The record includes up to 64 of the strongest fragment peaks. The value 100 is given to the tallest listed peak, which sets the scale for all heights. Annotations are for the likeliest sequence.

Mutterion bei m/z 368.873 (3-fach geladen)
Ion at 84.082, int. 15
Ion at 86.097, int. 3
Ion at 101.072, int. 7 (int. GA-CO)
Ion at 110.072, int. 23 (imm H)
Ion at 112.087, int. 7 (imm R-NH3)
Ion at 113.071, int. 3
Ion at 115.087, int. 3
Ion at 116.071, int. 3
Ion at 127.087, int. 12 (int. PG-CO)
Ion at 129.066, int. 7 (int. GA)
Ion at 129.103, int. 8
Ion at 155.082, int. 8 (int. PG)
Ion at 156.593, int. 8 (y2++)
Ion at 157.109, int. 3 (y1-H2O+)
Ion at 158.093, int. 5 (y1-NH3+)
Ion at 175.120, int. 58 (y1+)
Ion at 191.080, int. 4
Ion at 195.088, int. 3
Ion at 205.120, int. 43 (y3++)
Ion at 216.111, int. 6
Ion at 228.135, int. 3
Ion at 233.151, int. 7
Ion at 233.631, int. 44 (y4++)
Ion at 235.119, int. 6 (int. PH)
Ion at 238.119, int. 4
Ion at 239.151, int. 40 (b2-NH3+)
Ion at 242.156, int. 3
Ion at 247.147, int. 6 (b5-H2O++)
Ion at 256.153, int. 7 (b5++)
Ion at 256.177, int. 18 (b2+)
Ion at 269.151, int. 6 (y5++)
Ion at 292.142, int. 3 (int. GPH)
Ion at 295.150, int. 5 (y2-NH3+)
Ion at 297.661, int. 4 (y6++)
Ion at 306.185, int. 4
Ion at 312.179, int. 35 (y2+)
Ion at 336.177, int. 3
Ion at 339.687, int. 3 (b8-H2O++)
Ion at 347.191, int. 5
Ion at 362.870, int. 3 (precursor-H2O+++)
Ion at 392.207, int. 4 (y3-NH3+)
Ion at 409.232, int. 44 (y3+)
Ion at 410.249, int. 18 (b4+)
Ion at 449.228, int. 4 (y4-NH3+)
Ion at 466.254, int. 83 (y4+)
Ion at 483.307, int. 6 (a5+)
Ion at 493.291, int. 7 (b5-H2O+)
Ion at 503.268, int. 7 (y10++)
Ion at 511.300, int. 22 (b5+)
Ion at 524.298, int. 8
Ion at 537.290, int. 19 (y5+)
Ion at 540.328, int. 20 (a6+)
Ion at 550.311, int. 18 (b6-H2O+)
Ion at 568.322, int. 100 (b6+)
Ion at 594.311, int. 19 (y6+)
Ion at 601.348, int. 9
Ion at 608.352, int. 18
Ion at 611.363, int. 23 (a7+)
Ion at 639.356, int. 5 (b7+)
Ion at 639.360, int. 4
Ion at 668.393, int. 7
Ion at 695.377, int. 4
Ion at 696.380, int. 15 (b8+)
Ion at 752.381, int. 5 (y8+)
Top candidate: VRPGTGAGPHR (0.99)
Chemical formula: C46H77N19O13
Intensity explained: 86%
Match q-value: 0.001
Cleavage: one end was not made by the enzyme
Residues whose order the peaks leave open: none

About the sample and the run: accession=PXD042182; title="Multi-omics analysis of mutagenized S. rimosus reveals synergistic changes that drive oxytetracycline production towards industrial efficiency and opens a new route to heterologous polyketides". Species of origin: Streptomyces rimosus subsp. rimosus. Sample details: material: cells. Proteins were digested with trypsin. Spectra from Q Exactive HF. Fragment peaks have been charge-reduced to 1+ wherever their charge could be determined.